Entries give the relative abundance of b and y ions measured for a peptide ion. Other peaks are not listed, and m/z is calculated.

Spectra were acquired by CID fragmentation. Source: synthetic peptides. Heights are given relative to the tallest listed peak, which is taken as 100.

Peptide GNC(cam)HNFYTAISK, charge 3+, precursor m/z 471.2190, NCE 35
    pico m/z 147.113, int. 1.4 y1
    pico m/z 172.072, int. 5.4 b2
    pico m/z 234.145, int. 5.4 y2
    pico m/z 235.084, int. 1.4 b4^2
    pico m/z 260.160, int. 6.8 y5^2
    pico m/z 332.102, int. 4.1 b3
    pico m/z 341.692, int. 12.2 y6^2
    pico m/z 347.229, int. 12.2 y3
    pico m/z 365.640, int. 17.6 b6^2
    pico m/z 415.226, int. 6.8 y7^2
    pico m/z 418.266, int. 28.4 y4
    pico m/z 447.172, int. 35.1 b7^2
    pico m/z 497.695, int. 8.1 b8^2
    pico m/z 519.314, int. 100.0 y5
    pico m/z 533.214, int. 5.4 b9^2
    pico m/z 540.777, int. 5.4 y9^2
    pico m/z 583.204, int. 5.4 b5
    pico m/z 589.756, int. 4.1 b10^2
    pico m/z 620.793, int. 74.3 y10^2
    pico m/z 633.272, int. 4.1 b11^2
    pico m/z 677.814, int. 6.8 y11^2
    pico m/z 682.377, int. 35.1 y6
    pico m/z 730.273, int. 6.8 b6
    pico m/z 829.445, int. 1.4 y7
    pico m/z 893.336, int. 2.7 b7

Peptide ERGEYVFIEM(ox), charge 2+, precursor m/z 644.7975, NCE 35
    pico m/z 286.151, int. 1.0 b2
    pico m/z 295.096, int. 33.0 y2
    pico m/z 408.180, int. 28.0 y3
    pico m/z 441.211, int. 2.0 b7^2
    pico m/z 472.215, int. 5.0 b4
    pico m/z 497.753, int. 3.0 b8^2
    pico m/z 555.248, int. 85.0 y4
    pico m/z 562.275, int. 11.0 b9^2
    pico m/z 580.276, int. 4.0 y9^2
    pico m/z 635.278, int. 25.0 b5
    pico m/z 654.317, int. 6.0 y5
    pico m/z 734.347, int. 84.0 b6
    pico m/z 817.380, int. 6.0 y6
    pico m/z 881.415, int. 57.0 b7
    pico m/z 994.499, int. 100.0 b8
    pico m/z 1003.444, int. 2.0 y8
    pico m/z 1123.542, int. 45.0 b9

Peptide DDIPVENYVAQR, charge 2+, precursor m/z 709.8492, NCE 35
    pico m/z 303.178, int. 1.0 y2
    pico m/z 344.145, int. 4.0 b3
    pico m/z 374.215, int. 6.0 y3
    pico m/z 473.283, int. 4.0 y4
    pico m/z 538.280, int. 100.0 y9^2
    pico m/z 540.266, int. 2.0 b5
    pico m/z 594.822, int. 8.0 y10^2
    pico m/z 636.346, int. 2.0 y5
    pico m/z 669.309, int. 3.0 b6
    pico m/z 750.389, int. 4.0 y6
    pico m/z 879.432, int. 7.0 y7
    pico m/z 946.415, int. 2.0 b8
    pico m/z 978.500, int. 2.0 y8
    pico m/z 1045.484, int. 5.0 b9
    pico m/z 1075.553, int. 34.0 y9
    pico m/z 1116.521, int. 2.0 b10
    pico m/z 1244.579, int. 2.0 b11

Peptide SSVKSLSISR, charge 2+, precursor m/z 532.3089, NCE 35
    pico m/z 175.071, int. 3.0 b2
    pico m/z 262.151, int. 3.0 y2
    pico m/z 274.140, int. 1.0 b3
    pico m/z 375.235, int. 4.0 y3
    pico m/z 395.743, int. 22.0 y7^2
    pico m/z 401.737, int. 2.0 b8^2
    pico m/z 402.235, int. 4.0 b4
    pico m/z 445.277, int. 21.0 y8^2
    pico m/z 462.267, int. 18.0 y4
    pico m/z 488.793, int. 5.0 y9^2
    pico m/z 489.267, int. 10.0 b5
    pico m/z 575.351, int. 21.0 y5
    pico m/z 602.351, int. 3.0 b6
    pico m/z 662.383, int. 100.0 y6
    pico m/z 689.383, int. 2.0 b7
    pico m/z 790.478, int. 25.0 y7
    pico m/z 802.467, int. 3.0 b8
    pico m/z 889.547, int. 4.0 y8

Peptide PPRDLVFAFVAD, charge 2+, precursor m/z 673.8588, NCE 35
    pico m/z 205.082, int. 1.0 y2
    pico m/z 304.150, int. 3.0 y3
    pico m/z 351.214, int. 4.0 b3
    pico m/z 413.235, int. 4.0 b7^2
    pico m/z 448.753, int. 25.0 b8^2
    pico m/z 451.219, int. 4.0 y4
    pico m/z 466.241, int. 6.0 b4
    pico m/z 522.256, int. 100.0 y5
    pico m/z 571.821, int. 95.0 b10^2
    pico m/z 576.806, int. 2.0 y10^2
    pico m/z 579.325, int. 7.0 b5
    pico m/z 607.340, int. 30.0 b11^2
    pico m/z 625.332, int. 3.0 y11^2
    pico m/z 678.393, int. 8.0 b6
    pico m/z 768.393, int. 4.0 y7
    pico m/z 825.462, int. 13.0 b7
    pico m/z 881.477, int. 2.0 y8
    pico m/z 896.499, int. 25.0 b8
    pico m/z 996.504, int. 3.0 y9
    pico m/z 1043.567, int. 29.0 b9
    pico m/z 1142.636, int. 8.0 b10

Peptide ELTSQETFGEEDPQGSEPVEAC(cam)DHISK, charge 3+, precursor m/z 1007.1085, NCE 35
    pico m/z 344.182, int. 3.3 b3
    pico m/z 347.229, int. 2.2 y3
    pico m/z 415.695, int. 4.4 y7^2
    pico m/z 431.214, int. 2.2 b4
    pico m/z 480.216, int. 4.4 y8^2
    pico m/z 484.288, int. 7.8 y4
    pico m/z 529.750, int. 7.8 y9^2
    pico m/z 559.272, int. 6.7 b5
    pico m/z 578.277, int. 40.0 y10^2
    pico m/z 599.315, int. 10.0 y5
    pico m/z 642.798, int. 8.9 y11^2
    pico m/z 686.314, int. 12.2 y12^2
    pico m/z 688.315, int. 7.8 b6
    pico m/z 714.825, int. 42.2 y13^2
    pico m/z 759.345, int. 11.1 y6
    pico m/z 778.854, int. 15.6 y14^2
    pico m/z 789.362, int. 4.4 b7
    pico m/z 827.380, int. 100.0 y15^2
    pico m/z 830.383, int. 24.4 y7
    pico m/z 884.894, int. 33.3 y16^2
    pico m/z 936.431, int. 16.7 b8
    pico m/z 949.415, int. 54.4 y17^2
    pico m/z 959.425, int. 18.9 y8
    pico m/z 993.452, int. 6.7 b9
    pico m/z 1013.937, int. 22.2 y18^2
    pico m/z 1042.447, int. 92.2 y19^2
    pico m/z 1058.494, int. 2.2 y9
    pico m/z 1115.981, int. 75.5 y20^2
    pico m/z 1122.495, int. 5.6 b10
    pico m/z 1155.546, int. 15.6 y10
    pico m/z 1166.505, int. 88.9 y21^2
    pico m/z 1231.027, int. 80.0 y22^2
    pico m/z 1251.538, int. 6.7 b11
    pico m/z 1284.589, int. 8.9 y11
    pico m/z 1295.056, int. 14.4 y23^2
    pico m/z 1337.048, int. 3.3 b24^2
    pico m/z 1338.572, int. 20.0 y24^2
    pico m/z 1366.564, int. 25.6 b12
    pico m/z 1371.621, int. 11.1 y12
    pico m/z 1389.096, int. 37.8 y25^2
    pico m/z 1393.590, int. 4.4 b25^2
    pico m/z 1428.642, int. 1.1 y13
    pico m/z 1437.106, int. 6.7 b26^2
    pico m/z 1445.638, int. 1.1 y26^2
    pico m/z 1556.701, int. 3.3 y14
    pico m/z 1591.676, int. 3.3 b14
    pico m/z 1653.754, int. 6.7 y15
    pico m/z 1768.781, int. 2.2 y16
    pico m/z 1864.772, int. 5.6 b17

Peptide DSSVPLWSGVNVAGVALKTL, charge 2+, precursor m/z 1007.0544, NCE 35
    pico m/z 361.245, int. 4.0 y3
    pico m/z 389.167, int. 3.0 b4
    pico m/z 474.329, int. 3.0 y4
    pico m/z 486.219, int. 3.0 b5
    pico m/z 542.840, int. 1.0 y11^2
    pico m/z 545.366, int. 12.0 y5
    pico m/z 571.351, int. 2.0 y12^2
    pico m/z 599.304, int. 4.0 b6
    pico m/z 614.867, int. 3.0 y13^2
    pico m/z 644.434, int. 3.0 y6
    pico m/z 701.456, int. 9.0 y7
    pico m/z 707.906, int. 3.0 y14^2
    pico m/z 764.448, int. 4.0 y15^2
    pico m/z 772.493, int. 10.0 y8
    pico m/z 785.383, int. 6.0 b7
    pico m/z 812.975, int. 100.0 y16^2
    pico m/z 862.509, int. 14.0 y17^2
    pico m/z 871.561, int. 9.0 y9
    pico m/z 872.415, int. 8.0 b8
    pico m/z 890.983, int. 6.0 b18^2
    pico m/z 906.025, int. 5.0 y18^2
    pico m/z 929.436, int. 4.0 b9
    pico m/z 941.507, int. 47.0 b19^2
    pico m/z 949.541, int. 12.0 y19^2
    pico m/z 985.604, int. 14.0 y10
    pico m/z 1028.505, int. 4.0 b10
    pico m/z 1084.672, int. 7.0 y11
    pico m/z 1141.694, int. 13.0 y12
    pico m/z 1142.548, int. 5.0 b11
    pico m/z 1228.726, int. 23.0 y13
    pico m/z 1241.616, int. 6.0 b12
    pico m/z 1312.653, int. 7.0 b13
    pico m/z 1369.675, int. 2.0 b14
    pico m/z 1414.805, int. 13.0 y14
    pico m/z 1468.743, int. 12.0 b15
    pico m/z 1527.889, int. 3.0 y15
    pico m/z 1539.780, int. 4.0 b16
    pico m/z 1624.942, int. 30.0 y16
    pico m/z 1652.864, int. 5.0 b17

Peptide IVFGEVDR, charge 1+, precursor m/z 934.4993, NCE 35
    pico m/z 290.146, int. 3.2 y2
    pico m/z 360.228, int. 6.5 b3
    pico m/z 389.214, int. 100.0 y3
    pico m/z 417.250, int. 6.5 b4
    pico m/z 518.257, int. 52.7 y4
    pico m/z 546.292, int. 62.4 b5
    pico m/z 575.278, int. 41.9 y5
    pico m/z 645.361, int. 18.3 b6
    pico m/z 722.347, int. 54.8 y6
    pico m/z 760.388, int. 31.2 b7
    pico m/z 821.415, int. 22.6 y7

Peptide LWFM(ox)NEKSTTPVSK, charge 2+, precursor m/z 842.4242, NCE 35
    pico m/z 300.171, int. 12.2 b2
    pico m/z 333.213, int. 1.1 y3
    pico m/z 430.266, int. 60.0 y4
    pico m/z 447.239, int. 5.6 b3
    pico m/z 531.314, int. 10.0 y5
    pico m/z 545.791, int. 1.1 y10^2
    pico m/z 594.274, int. 6.7 b4
    pico m/z 619.308, int. 12.2 y11^2
    pico m/z 627.795, int. 2.2 b10^2
    pico m/z 632.361, int. 8.9 y6
    pico m/z 676.321, int. 2.2 b11^2
    pico m/z 692.842, int. 100.0 y12^2
    pico m/z 708.317, int. 7.8 b5
    pico m/z 719.393, int. 40.0 y7
    pico m/z 725.855, int. 2.2 b12^2
    pico m/z 769.371, int. 4.4 b13^2
    pico m/z 785.882, int. 25.6 y13^2
    pico m/z 847.488, int. 8.9 y8
    pico m/z 965.455, int. 5.6 b7
    pico m/z 976.531, int. 10.0 y9
    pico m/z 1052.487, int. 6.7 b8
    pico m/z 1090.574, int. 18.9 y10
    pico m/z 1153.535, int. 6.7 b9
    pico m/z 1237.609, int. 20.0 y11
    pico m/z 1254.582, int. 37.8 b10
    pico m/z 1384.678, int. 13.3 y12
    pico m/z 1450.703, int. 8.9 b12
    pico m/z 1537.736, int. 3.3 b13

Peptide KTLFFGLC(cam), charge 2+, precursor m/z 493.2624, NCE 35
    pico m/z 179.048, int. 75.0 y1
    pico m/z 230.150, int. 10.0 b2
    pico m/z 292.133, int. 18.0 y2
    pico m/z 343.234, int. 19.0 b3
    pico m/z 349.154, int. 49.0 y3
    pico m/z 404.242, int. 3.0 b7^2
    pico m/z 637.371, int. 75.0 b5
    pico m/z 643.291, int. 33.0 y5
    pico m/z 694.392, int. 10.0 b6
    pico m/z 756.375, int. 8.0 y6
    pico m/z 807.476, int. 100.0 b7
    pico m/z 857.423, int. 2.0 y7

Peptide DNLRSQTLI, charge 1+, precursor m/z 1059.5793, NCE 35
    pico m/z 499.262, int. 4.0 b4
    pico m/z 586.294, int. 2.0 b5
    pico m/z 714.353, int. 1.0 b6
    pico m/z 717.425, int. 2.0 y6
    pico m/z 815.401, int. 2.0 b7
    pico m/z 830.509, int. 4.0 y7
    pico m/z 928.485, int. 9.0 b8
    pico m/z 944.552, int. 100.0 y8

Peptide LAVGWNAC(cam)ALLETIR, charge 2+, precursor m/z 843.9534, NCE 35
    pico m/z 284.197, int. 3.0 b3
    pico m/z 288.203, int. 5.0 y2
    pico m/z 341.218, int. 2.0 b4
    pico m/z 389.251, int. 28.0 y3
    pico m/z 518.293, int. 54.0 y4
    pico m/z 527.298, int. 13.0 b5
    pico m/z 580.808, int. 1.0 y10^2
    pico m/z 631.377, int. 60.0 y5
    pico m/z 641.341, int. 11.0 b6
    pico m/z 673.848, int. 9.0 y11^2
    pico m/z 702.359, int. 7.0 y12^2
    pico m/z 712.378, int. 13.0 b7
    pico m/z 744.461, int. 33.0 y6
    pico m/z 751.893, int. 77.0 y13^2
    pico m/z 787.411, int. 7.0 y14^2
    pico m/z 815.499, int. 44.0 y7
    pico m/z 872.408, int. 7.0 b8
    pico m/z 943.445, int. 9.0 b9
    pico m/z 975.529, int. 83.0 y8
    pico m/z 1046.566, int. 73.0 y9
    pico m/z 1056.530, int. 20.0 b10
    pico m/z 1160.609, int. 100.0 y10
    pico m/z 1169.614, int. 19.0 b11
    pico m/z 1298.656, int. 15.0 b12
    pico m/z 1346.688, int. 20.0 y11
    pico m/z 1399.704, int. 3.0 b13
    pico m/z 1403.710, int. 37.0 y12
    pico m/z 1502.778, int. 3.0 y13
    pico m/z 1512.788, int. 3.0 b14

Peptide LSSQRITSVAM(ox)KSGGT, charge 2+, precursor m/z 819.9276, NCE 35
    pico m/z 449.235, int. 20.5 y5
    pico m/z 534.274, int. 2.6 y11^2
    pico m/z 572.315, int. 12.8 b5
    pico m/z 596.271, int. 15.4 y6
    pico m/z 612.324, int. 2.6 y12^2
    pico m/z 659.861, int. 12.8 b12^2
    pico m/z 667.308, int. 41.0 y7
    pico m/z 676.354, int. 7.7 y13^2
    pico m/z 685.399, int. 43.6 b6
    pico m/z 703.377, int. 69.2 b13^2
    pico m/z 719.870, int. 12.8 y14^2
    pico m/z 731.888, int. 7.7 b14^2
    pico m/z 760.398, int. 33.3 b15^2
    pico m/z 763.386, int. 7.7 y15^2
    pico m/z 766.376, int. 15.4 y8
    pico m/z 786.447, int. 38.5 b7
    pico m/z 853.408, int. 17.9 y9
    pico m/z 873.479, int. 12.8 b8
    pico m/z 954.456, int. 12.8 y10
    pico m/z 972.547, int. 100.0 b9
    pico m/z 1043.584, int. 64.1 b10
    pico m/z 1067.540, int. 2.6 y11
    pico m/z 1190.620, int. 43.6 b11
    pico m/z 1318.715, int. 7.7 b12